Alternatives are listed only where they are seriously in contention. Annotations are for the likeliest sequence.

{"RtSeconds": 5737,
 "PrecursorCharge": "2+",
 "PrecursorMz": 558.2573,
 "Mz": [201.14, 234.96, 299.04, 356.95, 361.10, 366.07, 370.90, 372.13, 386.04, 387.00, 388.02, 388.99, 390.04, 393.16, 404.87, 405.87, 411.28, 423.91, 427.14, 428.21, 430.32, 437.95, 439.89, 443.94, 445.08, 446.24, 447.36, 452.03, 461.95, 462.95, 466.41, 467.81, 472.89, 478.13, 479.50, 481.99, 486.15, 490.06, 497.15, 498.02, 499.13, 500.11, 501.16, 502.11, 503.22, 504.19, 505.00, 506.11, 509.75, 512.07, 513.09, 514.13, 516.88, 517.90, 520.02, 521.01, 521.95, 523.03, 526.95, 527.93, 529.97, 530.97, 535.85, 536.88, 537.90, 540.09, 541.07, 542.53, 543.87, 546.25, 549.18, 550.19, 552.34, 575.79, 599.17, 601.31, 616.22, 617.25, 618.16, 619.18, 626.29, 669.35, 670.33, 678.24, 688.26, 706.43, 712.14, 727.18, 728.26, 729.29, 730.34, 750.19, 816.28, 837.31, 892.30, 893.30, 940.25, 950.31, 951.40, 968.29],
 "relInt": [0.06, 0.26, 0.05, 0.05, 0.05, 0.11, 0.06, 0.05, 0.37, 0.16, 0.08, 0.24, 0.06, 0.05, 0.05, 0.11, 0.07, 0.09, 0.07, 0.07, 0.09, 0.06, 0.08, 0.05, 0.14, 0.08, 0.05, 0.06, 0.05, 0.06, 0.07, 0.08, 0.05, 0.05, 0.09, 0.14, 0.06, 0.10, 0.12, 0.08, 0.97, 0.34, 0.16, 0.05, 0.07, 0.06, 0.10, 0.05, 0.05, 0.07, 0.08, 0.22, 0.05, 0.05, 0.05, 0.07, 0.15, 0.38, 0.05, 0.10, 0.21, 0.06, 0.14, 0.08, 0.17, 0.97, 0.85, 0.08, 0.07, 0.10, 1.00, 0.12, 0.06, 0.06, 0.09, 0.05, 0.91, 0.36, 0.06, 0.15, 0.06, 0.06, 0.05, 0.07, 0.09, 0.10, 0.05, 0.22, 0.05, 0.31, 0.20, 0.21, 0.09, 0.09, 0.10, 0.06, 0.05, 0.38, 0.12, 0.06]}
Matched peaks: y3 = 366.07, y4 = 497.15, y6 = 727.18, b4 = 388.99, b5 = 490.06, b6 = 619.18, b7 = 750.19, b8 = 837.31, b9 = 950.31, a4 = 361.10, prec-H2O(2+) = 549.18, b4+i = 390.04, y6+i = 728.26, b9+i = 951.40
Putative peptide: GPAYTEMSLF
Estimated confidence: almost certain, 98%
PTMs: none | Formula: C51H74N10O16S | Calculated mass: 1114.5005 Da | Precursor error: -0.4 ppm | Explained intensity: 20% | Protein: Quinone-dependent D-lactate dehydrogenase (dld, P06149) | Protein positions: 167-176 | Species: Escherichia coli | Measured neutral mass: 1114.500 Da | Peptide ends: one end was not made by the enzyme

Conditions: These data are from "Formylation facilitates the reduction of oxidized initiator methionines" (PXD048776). The sample was sourced from Escherichia coli. Recorded for this sample: method: C18 nanoLC, Orbitrap Fusion Lumos, positive mode, DDA CID. Cleavage enzyme: trypsin. Fragmented by CID. Expect fragment mass errors of up to 0.5 m/z.